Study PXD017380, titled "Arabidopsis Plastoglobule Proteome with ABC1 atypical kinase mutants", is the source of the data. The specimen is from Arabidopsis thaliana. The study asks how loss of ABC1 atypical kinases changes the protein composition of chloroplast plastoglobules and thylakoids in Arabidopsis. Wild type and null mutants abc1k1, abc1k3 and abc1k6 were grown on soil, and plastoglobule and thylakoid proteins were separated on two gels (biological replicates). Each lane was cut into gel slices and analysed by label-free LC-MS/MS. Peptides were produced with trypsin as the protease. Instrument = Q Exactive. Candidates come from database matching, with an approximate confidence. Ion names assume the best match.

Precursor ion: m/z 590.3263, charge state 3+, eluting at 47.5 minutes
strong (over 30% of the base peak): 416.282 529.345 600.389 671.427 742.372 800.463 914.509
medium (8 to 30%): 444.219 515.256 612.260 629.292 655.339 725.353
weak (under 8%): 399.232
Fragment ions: y5 = 529.345 | y6 = 600.389 | y7 = 671.427 | y8 = 800.463 | y9 = 914.509 | b6 = 515.256 | b7 = 629.292 | b8 = 742.372 | y4-NH3 = 399.232 | b7-NH3 = 612.260 | b8-NH3 = 725.353
Possible identities:
* SGADLANLLNEAAILAGR - fairly high, 90%
Bond coverage: 8 of 17 | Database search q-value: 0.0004 | Termini: one end was not made by the enzyme | Order not fixed by the main ion series: S1-A6, I14-R18